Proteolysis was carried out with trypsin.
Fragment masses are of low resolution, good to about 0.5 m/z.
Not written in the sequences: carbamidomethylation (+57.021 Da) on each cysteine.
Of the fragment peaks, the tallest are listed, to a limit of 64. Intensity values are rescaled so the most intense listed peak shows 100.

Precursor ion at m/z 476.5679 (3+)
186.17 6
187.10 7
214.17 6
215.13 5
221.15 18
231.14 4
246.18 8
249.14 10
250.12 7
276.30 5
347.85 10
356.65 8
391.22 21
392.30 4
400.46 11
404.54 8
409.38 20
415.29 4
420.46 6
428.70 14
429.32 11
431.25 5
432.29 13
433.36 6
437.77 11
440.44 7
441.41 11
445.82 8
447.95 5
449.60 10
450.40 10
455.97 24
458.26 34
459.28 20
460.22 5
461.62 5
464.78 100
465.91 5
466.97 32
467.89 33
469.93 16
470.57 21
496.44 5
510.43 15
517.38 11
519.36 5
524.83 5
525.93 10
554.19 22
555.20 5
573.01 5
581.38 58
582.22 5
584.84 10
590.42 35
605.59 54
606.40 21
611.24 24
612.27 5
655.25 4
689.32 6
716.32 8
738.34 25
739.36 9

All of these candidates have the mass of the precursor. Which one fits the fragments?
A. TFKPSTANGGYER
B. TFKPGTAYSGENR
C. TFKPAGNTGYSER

Selected: C, TFKPAGNTGYSER.

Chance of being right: 99%
Identified fragments: 221.15 is a2, 231.14 is b2-18, 249.14 is b2, 356.65 is y6^2+, 391.22 is y3, 392.30 is y3 13C, 409.38 is b8^2+, 428.70 is b9-18^2+, 437.77 is b9^2+, 470.57 is p-18^3+, 510.43 is b10-18^2+, 517.38 is y10-18^2+ or a5, 519.36 is b10^2+, 554.19 is y4, 555.20 is y4 13C, 581.38 is y11-18^2+, 590.42 is y11^2+, 611.24 is y5, 612.27 is y5 13C, 716.32 is b7